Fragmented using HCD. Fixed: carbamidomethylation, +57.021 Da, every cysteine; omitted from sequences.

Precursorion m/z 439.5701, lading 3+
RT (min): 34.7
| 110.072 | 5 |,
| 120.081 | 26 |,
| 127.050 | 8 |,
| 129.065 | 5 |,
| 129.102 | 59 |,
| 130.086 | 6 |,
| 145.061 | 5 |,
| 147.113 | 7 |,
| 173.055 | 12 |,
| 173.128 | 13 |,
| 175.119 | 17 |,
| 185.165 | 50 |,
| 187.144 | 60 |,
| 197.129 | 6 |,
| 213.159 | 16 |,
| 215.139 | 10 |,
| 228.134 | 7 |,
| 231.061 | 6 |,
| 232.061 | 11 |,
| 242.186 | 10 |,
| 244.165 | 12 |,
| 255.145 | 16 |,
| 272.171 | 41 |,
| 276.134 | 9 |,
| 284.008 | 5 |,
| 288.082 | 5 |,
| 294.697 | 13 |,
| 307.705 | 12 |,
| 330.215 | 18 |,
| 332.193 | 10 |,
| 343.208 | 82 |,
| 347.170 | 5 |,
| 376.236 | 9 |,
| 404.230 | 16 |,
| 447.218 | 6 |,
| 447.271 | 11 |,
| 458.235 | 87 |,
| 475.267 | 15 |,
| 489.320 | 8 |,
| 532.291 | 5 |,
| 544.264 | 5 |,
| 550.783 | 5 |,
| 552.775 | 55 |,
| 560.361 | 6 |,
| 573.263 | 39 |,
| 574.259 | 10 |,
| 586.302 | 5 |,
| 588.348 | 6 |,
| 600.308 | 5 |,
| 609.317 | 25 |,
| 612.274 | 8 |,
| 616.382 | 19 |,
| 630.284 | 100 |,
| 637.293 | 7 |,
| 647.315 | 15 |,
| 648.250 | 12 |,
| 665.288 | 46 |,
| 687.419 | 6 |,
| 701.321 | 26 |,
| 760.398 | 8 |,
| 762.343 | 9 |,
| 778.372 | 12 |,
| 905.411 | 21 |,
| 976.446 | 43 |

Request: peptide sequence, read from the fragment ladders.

The precursor sits at m/z 439.5701 with charge 3+, so the neutral mass is 1315.688 Da.

Starting from water plus a proton (19.018), the y series reads from the C-terminus:
y1 175.119: +156.101 = R
y2 272.171: +97.052 = P
y3 343.208: +71.037 = A
y4 458.235: +115.027 = D
y5 573.263: +115.028 = D
y6 630.284: +57.021 = G
y7 701.321: +71.037 = A
y9 905.411: +204.090 = a mass that would fit F + G
y10 976.446: +71.035 = A
Final y -> MH+: 340.25 = residues left unassigned

b series read N-terminus first; origin at a proton (1.007):
b2 213.159: +212.152 = a mass that would fit L/I + V
b? 616.382: +403.223 = residues left unassigned
b? 687.419: +71.037 = A

Given the precursor mass, the b ion at 213.159 and the y ion at 976.446 break bonds that are 128.10 apart: K

Together the steps give {212.152}KA{204.090}AGDDAPR, with each open stretch written as its mass.

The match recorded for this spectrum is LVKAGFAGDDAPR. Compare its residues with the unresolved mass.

The gap of 212.152 is LV, calculated 212.152.
The gap of 204.090 is GF, calculated 204.090.
Whole peptide: calculated 1315.688 Da, measured 1315.688.

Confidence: 99%
Matched peaks:
175.119 → y1
272.171 → y2
343.208 → y3
458.235 → y4
573.263 → y5
630.284 → y6
701.321 → y7
905.411 → y9
976.446 → y10
552.775 → y11^2
213.159 → b2
616.382 → b6
687.419 → b7
255.145 → y2-NH3
612.274 → y6-H2O
544.264 → y11-NH3^2
185.165 → a2
129.065 → AG internal
145.061 → GD-CO internal
173.055 → GD internal
231.061 → DD internal
276.134 → AGF internal
288.082 → GDD internal
347.170 → AGFA internal
404.230 → KAGF internal
120.081 → imm(F)